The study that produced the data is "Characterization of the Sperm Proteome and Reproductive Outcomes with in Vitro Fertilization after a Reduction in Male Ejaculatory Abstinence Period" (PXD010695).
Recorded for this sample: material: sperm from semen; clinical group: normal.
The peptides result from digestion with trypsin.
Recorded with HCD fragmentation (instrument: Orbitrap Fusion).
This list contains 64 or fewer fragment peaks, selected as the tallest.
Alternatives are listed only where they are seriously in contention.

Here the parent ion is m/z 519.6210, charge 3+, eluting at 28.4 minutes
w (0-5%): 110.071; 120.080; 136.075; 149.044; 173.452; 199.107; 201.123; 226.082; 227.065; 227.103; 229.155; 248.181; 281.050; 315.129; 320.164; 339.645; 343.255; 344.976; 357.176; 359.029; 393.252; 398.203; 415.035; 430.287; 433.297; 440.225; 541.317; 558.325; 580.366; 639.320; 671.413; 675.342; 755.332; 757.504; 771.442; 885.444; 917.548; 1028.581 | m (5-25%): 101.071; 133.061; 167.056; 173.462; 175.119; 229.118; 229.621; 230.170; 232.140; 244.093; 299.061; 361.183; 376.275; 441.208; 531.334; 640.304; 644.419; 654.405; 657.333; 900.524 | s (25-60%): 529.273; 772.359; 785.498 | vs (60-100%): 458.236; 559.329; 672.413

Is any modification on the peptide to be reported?
Yes. Modification list: a TMT 6/10/11-plex tag on the N-terminus.

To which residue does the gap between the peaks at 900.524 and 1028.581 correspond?
Peak-to-peak difference 128.057; matches glutamine (Q), residue mass 128.059.

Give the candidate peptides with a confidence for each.
- [+229.1629]-LSELLDQAPEGR, probability 99%

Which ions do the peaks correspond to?
imm. Q = 101.071, y(1) = 175.119, int PE-28 = 199.107, int LD-28 = 201.123, int PE = 227.103, int LD = 229.118, y(4)^2+ = 229.621, intact tag = 230.170, y(2) = 232.140, int DQ = 244.093, int DQA = 315.129, y(6)-18^2+ = 320.164, b(1) = 343.255, int LDQ = 357.176, y(3) = 361.183, b(2) = 430.287, y(4)-18 = 440.225, y(4)-17 = 441.208, y(4) = 458.236, y(5) = 529.273, a(3) = 531.334, b(3)-18 = 541.317, b(3) = 559.329, y(6)-18 = 639.320, y(6)-17 = 640.304, a(4) = 644.419, b(4)-18 = 654.405, y(6) = 657.333, b(4) = 672.413, y(7)-17 = 755.332, a(5) = 757.504, y(7) = 772.359, b(5) = 785.498, y(8) = 885.444, b(6) = 900.524, b(7) = 1028.581

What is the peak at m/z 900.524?
The peak at m/z 900.524 is the ion b(6), which here means the first 6 residues (LSELLD), charge 1+.

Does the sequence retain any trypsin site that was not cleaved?
None.